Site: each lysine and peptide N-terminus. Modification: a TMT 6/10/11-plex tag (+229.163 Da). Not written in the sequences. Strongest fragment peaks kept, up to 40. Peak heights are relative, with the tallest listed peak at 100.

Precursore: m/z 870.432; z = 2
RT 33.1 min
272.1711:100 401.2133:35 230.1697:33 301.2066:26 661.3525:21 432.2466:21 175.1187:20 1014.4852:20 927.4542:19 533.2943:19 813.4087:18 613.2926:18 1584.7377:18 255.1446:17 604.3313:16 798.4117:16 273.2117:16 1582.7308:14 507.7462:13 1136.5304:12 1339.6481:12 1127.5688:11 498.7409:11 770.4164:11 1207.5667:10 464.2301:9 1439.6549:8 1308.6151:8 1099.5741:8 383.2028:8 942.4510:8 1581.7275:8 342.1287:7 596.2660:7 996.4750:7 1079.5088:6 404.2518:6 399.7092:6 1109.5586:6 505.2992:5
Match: AMTAGHESLPDEPR
How sure: 99%
Modified residues: only the fixed ones
Explained intensity: 93%
Taxon: Drosophila melanogaster
Fragment matches: y1 (175.1187); cleaved tag (230.1697); y2-NH3 (255.1446); y2 (272.1711); a1 (273.2117); b1 (301.2066); internal PDE (342.1287); y3-H2O (383.2028); y3 (401.2133); a2 (404.2518); b2 (432.2466); b7++ (464.2301); b8-H2O++ (498.7409); a3 (505.2992); b8++ (507.7462); b3 (533.2943); y5-NH3 (596.2660); b4 (604.3313); y5 (613.2926); b5 (661.3525); a6 (770.4164); b6 (798.4117); y7 (813.4087); b7 (927.4542); y8 (942.4510); b8-H2O (996.4750); b8 (1014.4852); y9 (1079.5088); a9 (1099.5741); b9-H2O (1109.5586); b9 (1127.5688); y10 (1136.5304); y11 (1207.5667); y12 (1308.6151); b11 (1339.6481); y13 (1439.6549)

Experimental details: Species: Drosophila melanogaster. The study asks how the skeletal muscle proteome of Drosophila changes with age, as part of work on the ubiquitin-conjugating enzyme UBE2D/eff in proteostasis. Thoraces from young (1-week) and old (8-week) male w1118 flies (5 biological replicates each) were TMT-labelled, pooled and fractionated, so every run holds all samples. Experimental condition: run type: fraction series; strain: w1118; material: thorax (skeletal muscle), male; mixed conditions: age 1 week and 8 weeks; fraction: 2. The protease here was trypsin. Measured on Orbitrap Fusion (HCD).